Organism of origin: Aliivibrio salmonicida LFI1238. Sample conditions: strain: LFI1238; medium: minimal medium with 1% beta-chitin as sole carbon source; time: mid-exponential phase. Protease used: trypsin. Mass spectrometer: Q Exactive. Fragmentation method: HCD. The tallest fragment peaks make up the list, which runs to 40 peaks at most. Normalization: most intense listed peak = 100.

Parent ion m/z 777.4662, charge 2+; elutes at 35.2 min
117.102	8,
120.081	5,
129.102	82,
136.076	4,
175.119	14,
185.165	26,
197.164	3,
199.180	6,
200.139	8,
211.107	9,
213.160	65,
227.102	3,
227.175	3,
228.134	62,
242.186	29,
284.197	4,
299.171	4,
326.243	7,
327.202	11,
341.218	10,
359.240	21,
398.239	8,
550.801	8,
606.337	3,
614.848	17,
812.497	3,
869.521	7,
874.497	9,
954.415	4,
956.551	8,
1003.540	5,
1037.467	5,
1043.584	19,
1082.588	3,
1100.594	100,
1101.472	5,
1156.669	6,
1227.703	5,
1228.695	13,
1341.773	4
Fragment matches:
m/z 175.119: y1 +R
m/z 359.240: y3 +AL
m/z 874.497: y8
m/z 1003.540: y9 +E
m/z 1100.594: y10 +P
m/z 550.801: y10²⁺
m/z 1228.695: y11 +K
m/z 614.848: y11²⁺
m/z 1341.773: y12 +I
m/z 213.160: b2 +VL
m/z 326.243: b3 +I
m/z 1082.588: y10-H2O
m/z 606.337: y11-NH3²⁺
m/z 185.165: a2
m/z 199.180: int LI-CO
m/z 227.102: int PE
m/z 227.175: int LI
m/z 242.186: int IK
Likeliest peptide: VLIKPESTIVDALR, probability 0.99
Monoisotopic mass: 1552.9188 Da; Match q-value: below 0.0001; Protein: Nucleotidyl transferase (VSAL_I0167, B6EPC4); Residues: 8-21; Organism: Aliivibrio salmonicida